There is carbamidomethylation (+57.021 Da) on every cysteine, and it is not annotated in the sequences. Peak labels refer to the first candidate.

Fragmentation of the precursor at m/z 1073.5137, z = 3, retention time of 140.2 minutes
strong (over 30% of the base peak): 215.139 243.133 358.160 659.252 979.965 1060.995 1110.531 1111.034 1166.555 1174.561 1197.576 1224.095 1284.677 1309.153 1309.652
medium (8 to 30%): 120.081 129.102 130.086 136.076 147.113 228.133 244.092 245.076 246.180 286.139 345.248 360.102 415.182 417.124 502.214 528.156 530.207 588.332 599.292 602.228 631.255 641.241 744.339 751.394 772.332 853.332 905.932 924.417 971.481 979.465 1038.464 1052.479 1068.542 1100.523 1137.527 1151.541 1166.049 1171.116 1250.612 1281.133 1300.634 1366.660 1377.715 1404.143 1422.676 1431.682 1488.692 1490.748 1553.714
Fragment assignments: no ion series assigned
Proposed peptide: no peptide assigned
Precursor neutral mass: 3217.519 Da

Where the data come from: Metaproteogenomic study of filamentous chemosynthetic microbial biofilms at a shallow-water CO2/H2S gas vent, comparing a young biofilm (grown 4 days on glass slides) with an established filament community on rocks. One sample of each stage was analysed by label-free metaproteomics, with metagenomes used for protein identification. Sample details: organism: microbial mat metagenome (Epsilon- and Gammaproteobacteria); material: filamentous microbial biofilm; setting: shallow-water marine gas vent, about 3 m depth; extract: total protein, Laemmli buffer and urea, in-gel trypsin digest; method: label-free nanoLC-MS/MS, C18, Q Exactive HF, data-dependent acquisition. Proteins were cut into peptides with trypsin.